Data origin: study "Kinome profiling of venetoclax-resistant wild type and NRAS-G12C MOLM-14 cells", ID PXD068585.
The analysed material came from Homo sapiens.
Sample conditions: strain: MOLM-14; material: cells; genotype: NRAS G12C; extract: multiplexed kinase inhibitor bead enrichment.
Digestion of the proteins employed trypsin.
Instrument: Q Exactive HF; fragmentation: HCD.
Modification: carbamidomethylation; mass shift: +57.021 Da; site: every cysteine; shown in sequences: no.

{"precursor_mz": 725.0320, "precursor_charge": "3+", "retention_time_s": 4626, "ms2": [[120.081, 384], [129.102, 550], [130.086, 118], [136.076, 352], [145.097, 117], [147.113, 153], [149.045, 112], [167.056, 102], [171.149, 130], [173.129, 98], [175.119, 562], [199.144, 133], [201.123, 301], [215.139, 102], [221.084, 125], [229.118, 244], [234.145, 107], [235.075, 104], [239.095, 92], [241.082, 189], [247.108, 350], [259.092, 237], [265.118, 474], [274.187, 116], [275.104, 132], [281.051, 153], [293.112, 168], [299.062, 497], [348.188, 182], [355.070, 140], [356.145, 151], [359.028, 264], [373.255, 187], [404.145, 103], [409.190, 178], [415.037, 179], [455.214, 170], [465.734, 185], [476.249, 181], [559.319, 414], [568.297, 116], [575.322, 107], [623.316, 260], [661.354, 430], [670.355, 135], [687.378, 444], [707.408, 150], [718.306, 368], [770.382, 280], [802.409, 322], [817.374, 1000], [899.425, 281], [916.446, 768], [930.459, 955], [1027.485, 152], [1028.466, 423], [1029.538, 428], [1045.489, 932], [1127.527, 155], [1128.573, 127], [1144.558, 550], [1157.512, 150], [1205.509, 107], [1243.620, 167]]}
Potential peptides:
* M[Dioxidation]AKPEEVLVVENDQGEVVR	85%
Molecular formula: C91H153N25O34S
Precursor mass error: +0.4 ppm
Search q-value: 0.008
Species: Homo sapiens
Stretches of unproven order: M1-A2, K3-E6, G15-E16
Peak assignments: internal VV-28 171.149 | y1 175.119 | internal VV 199.144 | internal EV-28 201.123 | internal EV 229.118 | b2 235.075 | internal EE-18 241.082 | internal EE 259.092 | y2 274.187 | internal PEE 356.145 | y3 373.255 | b7^2+ 409.190 | internal PEEV 455.214 | b8^2+ 465.734 | y5 559.319 | internal PEEVL 568.297 | y6-17 670.355 | y6 687.378 | b6 718.306 | y7 802.409 | b7 817.374 | y8-17 899.425 | y8 916.446 | b8 930.459 | y9-18 1027.485 | y9-17 1028.466 | y9 1045.489 | y10-17 1127.527 | y10 1144.558 | y11 1243.620